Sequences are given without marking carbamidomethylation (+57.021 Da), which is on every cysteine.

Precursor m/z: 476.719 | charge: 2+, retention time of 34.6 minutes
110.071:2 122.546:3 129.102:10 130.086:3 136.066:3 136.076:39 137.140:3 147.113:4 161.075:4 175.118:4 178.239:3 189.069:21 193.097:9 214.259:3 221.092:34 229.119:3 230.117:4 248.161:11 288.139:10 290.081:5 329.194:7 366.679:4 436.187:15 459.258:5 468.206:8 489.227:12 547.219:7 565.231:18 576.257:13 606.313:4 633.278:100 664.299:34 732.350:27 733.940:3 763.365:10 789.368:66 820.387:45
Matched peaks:
136.076,imm Y
175.118,y1
193.097,a2
221.092,b2
329.194,y3
366.679,y7^2+
468.206,precursor-17^2+
489.227,y4
576.257,y5
633.278,y6
732.350,y7
789.368,y8
Rank 1: YGVGSCGPR
Confidence: almost certain
PTMs: only the fixed ones
Calculated mass: 951.4233 Da
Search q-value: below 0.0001
Order not shown by the fragments: G7-P8

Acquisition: Organism of origin: Caenorhabditis elegans. Experimental condition: material: whole body; genotype: wild type; treatment: Escherichia coli OP50 (control); time: 12 h post L4 (young adult); medium: peptone-free medium plates. The protease used was trypsin. The measurements used Orbitrap Fusion Lumos as the mass spectrometer and HCD for fragmentation.